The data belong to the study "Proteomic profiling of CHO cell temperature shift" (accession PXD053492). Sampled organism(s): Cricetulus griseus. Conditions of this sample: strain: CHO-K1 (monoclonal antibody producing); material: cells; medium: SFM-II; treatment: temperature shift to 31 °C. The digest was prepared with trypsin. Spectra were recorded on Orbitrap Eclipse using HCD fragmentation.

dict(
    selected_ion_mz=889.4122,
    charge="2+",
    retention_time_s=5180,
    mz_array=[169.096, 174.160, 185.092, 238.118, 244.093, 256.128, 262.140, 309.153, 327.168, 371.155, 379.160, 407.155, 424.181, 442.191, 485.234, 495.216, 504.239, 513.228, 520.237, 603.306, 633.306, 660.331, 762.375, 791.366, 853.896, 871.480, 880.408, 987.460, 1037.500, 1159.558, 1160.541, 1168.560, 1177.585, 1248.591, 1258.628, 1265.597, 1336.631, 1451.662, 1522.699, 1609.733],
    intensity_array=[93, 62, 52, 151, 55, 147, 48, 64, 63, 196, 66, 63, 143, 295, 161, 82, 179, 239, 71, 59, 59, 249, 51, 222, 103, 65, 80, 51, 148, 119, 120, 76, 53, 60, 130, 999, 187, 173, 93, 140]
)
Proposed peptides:
1. APSADAPMFVMGVNQDK (0.99)
Modified residues: none | Calculated mass: 1776.8175 Da | Cleavages seen: 13 of 16 | Precursor neutral mass: 1776.810 Da | Order not fixed by the main ion series: F9-V10, N14-Q15, D16-K17
Peaks accounted for: b2 at 169.096, int(PS) at 185.092, b3-18 at 238.118, int(QD) at 244.093, b3 at 256.128, y2 at 262.140, b4-18 at 309.153, b4 at 327.168, int(PSAD) at 371.155, b5-18 at 424.181, b5 at 442.191, a6 at 485.234, b6-18 at 495.216, y4 at 504.239, b6 at 513.228, y5 at 603.306, y11^2 at 633.306, y6 at 660.331, y7 at 791.366, y16^2 at 853.896, precursor-18^2 at 880.408, b10 at 987.460, y9 at 1037.500, y10 at 1168.560, y11 at 1265.597, y12 at 1336.631, y13 at 1451.662, y14 at 1522.699, y15 at 1609.733